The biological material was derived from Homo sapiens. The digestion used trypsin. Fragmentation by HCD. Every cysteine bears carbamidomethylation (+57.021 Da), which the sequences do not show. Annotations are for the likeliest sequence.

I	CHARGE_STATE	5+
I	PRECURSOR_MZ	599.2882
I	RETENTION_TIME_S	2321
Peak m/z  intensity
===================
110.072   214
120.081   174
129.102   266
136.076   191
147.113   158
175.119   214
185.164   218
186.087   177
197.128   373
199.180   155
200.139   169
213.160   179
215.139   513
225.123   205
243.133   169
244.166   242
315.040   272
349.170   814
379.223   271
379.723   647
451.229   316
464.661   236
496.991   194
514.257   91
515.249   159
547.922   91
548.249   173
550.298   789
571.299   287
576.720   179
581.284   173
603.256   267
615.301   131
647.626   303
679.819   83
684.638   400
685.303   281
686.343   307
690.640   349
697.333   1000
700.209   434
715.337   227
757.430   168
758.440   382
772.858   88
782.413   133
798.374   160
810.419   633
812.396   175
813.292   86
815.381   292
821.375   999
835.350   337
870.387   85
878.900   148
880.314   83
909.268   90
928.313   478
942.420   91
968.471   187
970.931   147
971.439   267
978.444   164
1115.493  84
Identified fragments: 110.072 -> immonium H, 136.076 -> immonium Y, 175.119 -> y1+, 186.087 -> internal AN, 200.139 -> internal AK, 215.139 -> internal EI-CO, 225.123 -> internal EI-H2O, 243.133 -> internal EI, 349.170 -> b6++, 451.229 -> b4+, 514.257 -> y4+, 547.922 -> y14+++, 550.298 -> b5+, 615.301 -> y5+, 647.626 -> y18+++, 679.819 -> y11++, 686.343 -> y6+, 690.640 -> y19+++, 697.333 -> b6+, 715.337 -> y12++, 772.858 -> y13++, 810.419 -> b7+, 815.381 -> y7+, 821.375 -> y14++, 942.420 -> y17++, 970.931 -> y18++, 971.439 -> y18++ 13C, 978.444 -> y8+, 1115.493 -> y9+
Best hit: HEIAVM[+15.9949]LLEGGANPDAKDHYEATAMHR (prob. 99%)
Mods: oxidation on M6; Chemical formula: C127H198N38O42S2; Monoisotopic mass: 2991.3967 Da; Bonds covered: 18 of 26; Protein match: 26S proteasome non-ATPase regulatory subunit 10 (PSMD10, O75832); Location: 119-145; Taxon: Homo sapiens; Measured neutral mass: 2991.405 Da; Stretches of unproven order: H1-A4, G11-N13, K17-D18, A24-H26